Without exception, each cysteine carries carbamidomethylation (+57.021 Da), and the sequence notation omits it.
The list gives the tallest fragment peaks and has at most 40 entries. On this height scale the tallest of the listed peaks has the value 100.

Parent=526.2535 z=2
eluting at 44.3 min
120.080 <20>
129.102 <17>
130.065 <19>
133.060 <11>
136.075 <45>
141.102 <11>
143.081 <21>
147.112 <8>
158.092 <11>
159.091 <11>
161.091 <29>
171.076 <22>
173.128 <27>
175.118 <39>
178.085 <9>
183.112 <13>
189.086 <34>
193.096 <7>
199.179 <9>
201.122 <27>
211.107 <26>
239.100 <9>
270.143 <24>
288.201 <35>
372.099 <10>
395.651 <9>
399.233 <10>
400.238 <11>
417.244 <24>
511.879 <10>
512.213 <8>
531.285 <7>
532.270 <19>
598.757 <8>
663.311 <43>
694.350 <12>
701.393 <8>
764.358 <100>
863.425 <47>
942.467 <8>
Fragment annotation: 764.358 y6 | 863.425 y7 | 663.311 y5 | 175.118 y1 | 288.201 y2 | 189.086 b2 | 161.091 a2 | 201.122 int TV | 173.128 int TV-CO | 417.244 y3 | 270.143 b3-H2O | 171.076 b2-H2O | 532.270 y4 | 183.112 int TV-H2O | 158.092 y1-NH3 | 399.233 y3-H2O
Matches: {"STVTMDELR": "99%"}
Elemental formula: C42H74N12O17S
Precursor mass error: -8.7 ppm
Explained intensity: 62%
Cleavages seen: 7 of 8
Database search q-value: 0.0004
Source protein: Alpha-actinin-2 (Actn2, Q9JI91)
Organism: Mus musculus
Observed mass: 1050.492 Da
Order taken from the database: S1-T2

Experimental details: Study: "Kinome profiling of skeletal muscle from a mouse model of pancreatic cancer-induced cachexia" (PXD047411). In terms of species, the sample is from Mus musculus. The sample: strain: C57BL/6J; material: quadriceps muscle; extract: multiplexed kinase inhibitor bead enrichment. The digest was prepared with trypsin. Tandem mass spectra were obtained on Q Exactive HF by means of HCD fragmentation.